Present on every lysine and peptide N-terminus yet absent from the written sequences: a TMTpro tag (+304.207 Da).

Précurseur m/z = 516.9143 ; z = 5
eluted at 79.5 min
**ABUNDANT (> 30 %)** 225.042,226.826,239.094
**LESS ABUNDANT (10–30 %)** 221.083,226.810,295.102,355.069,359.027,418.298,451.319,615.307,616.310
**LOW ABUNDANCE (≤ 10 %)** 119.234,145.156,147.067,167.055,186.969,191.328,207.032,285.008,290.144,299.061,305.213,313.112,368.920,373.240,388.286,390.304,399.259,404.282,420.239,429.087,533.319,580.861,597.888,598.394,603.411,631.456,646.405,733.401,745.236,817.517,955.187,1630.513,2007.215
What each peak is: y1 = 451.319, y5++ = 597.888, b1 = 420.239, b2 = 533.319, b3 = 646.405, cleaved tag = 305.213, y5++ isotope = 598.394
Rank 1: DIIVEQLGVDPDKVK, probability 90%
Modifications: only the fixed ones
Theoretical neutral mass: 2579.5356 Da
Intensity explained: 9%
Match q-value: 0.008
From protein: Acyl carrier protein (acpP, Q6MLJ8)
Organism: Bdellovibrio bacteriovorus
Neutral mass: 2579.535 Da
Order not fixed by the main ion series: V4-D10, P11-V14

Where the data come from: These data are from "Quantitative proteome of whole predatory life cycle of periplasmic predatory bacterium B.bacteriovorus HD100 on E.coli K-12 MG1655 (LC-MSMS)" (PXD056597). The sample was obtained from Bdellovibrio bacteriovorus HD100. Experimental condition: strain: HD100 and K-12 MG1655; material: cell pellet; genotype: wild type; medium: Ca/HEPES buffer. For digestion, trypsin was used. Which instrument? Orbitrap Fusion Lumos.